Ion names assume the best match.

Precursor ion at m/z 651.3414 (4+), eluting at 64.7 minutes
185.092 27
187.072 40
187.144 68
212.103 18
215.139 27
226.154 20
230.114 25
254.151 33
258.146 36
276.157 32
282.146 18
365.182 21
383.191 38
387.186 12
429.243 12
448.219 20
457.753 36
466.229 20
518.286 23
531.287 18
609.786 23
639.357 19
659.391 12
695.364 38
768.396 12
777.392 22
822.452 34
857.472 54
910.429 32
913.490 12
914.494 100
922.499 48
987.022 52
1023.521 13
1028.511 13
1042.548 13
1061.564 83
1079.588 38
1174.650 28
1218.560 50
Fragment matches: y2+ (276.157), y4+ (518.286), y7+ (857.472), y7++ (429.243), y8+ (914.494), y8++ (457.753), y9+ (1061.564), y9++ (531.287), y10+ (1174.650), y16++ (922.499), y17++ (987.022), y20+++ (768.396), b2+ (187.072), y2-H2O+ (258.146), y3-H2O+ (387.186), y16-H2O++ (913.490), y18-NH3++ (1042.548), b3-H2O+ (282.146), b4-H2O+ (383.191), LT-CO internal (187.144), PN internal (212.103), LT internal (215.139), TQ internal (230.114)
Candidate peptides:
#1 EGLTTQEGEDRIVIFGPNKLEEK: probable
Modifications: none | Monoisotopic mass: 2601.3286 Da | Precursor error: +3.0 ppm | Explained intensity: 65% | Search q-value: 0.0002 | Protein: ATPase 1, plasma membrane-type (AHA1, P20649) | Position in protein: 31-53 | Organism: Arabidopsis thaliana | Order not shown by the fragments: E1-G2, T4-Q6, G8-V13, P17-K19, L20-E21, E22-K23

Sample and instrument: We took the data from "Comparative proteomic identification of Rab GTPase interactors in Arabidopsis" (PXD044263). Taxonomy: Arabidopsis thaliana. Conditions of this sample: strain: Col-0; material: roots; treatment: naphthyl acetic acid; dose: 5 µM; time: 3 days after treatment (17 days growth); medium: 0.3x Murashige and Skoog, 1% sucrose, liquid; extract: anti-GFP co-immunoprecipitation of crosslinked microsomes. Peptides were generated by digestion with trypsin. Instrument | Q Exactive.